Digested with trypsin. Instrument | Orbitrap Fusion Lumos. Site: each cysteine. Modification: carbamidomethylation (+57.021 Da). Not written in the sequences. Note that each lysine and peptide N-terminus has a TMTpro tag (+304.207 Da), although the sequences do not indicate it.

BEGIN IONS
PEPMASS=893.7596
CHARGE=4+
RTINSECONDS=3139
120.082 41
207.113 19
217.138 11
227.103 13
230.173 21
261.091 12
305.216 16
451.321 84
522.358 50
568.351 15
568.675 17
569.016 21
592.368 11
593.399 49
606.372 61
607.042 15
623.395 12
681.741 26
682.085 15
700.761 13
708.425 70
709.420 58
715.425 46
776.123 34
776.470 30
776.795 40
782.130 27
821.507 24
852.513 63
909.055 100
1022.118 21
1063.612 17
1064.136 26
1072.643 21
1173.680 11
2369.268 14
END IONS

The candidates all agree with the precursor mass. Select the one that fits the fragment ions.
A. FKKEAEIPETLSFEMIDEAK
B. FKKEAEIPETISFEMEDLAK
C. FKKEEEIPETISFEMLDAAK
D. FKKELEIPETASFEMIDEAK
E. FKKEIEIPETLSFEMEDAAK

Candidate C.

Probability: 0.99
Matched peaks:
- Imm-F, 120.08
- int. PE, 227.10
- int. EM, 261.09
- tag ion, 305.22
- y1, 451.32
- y2, 522.36
- b6^3, 568.68
- y3, 593.40
- b7^3, 606.37
- b9^3, 681.74
- y4, 708.43
- b10^3, 715.43
- b12^3, 782.13
- y5, 821.51
- b6^2, 852.51
- b7^2, 909.06
- b9^2, 1022.12
- b10-H2O^2, 1063.61
- b10^2, 1072.64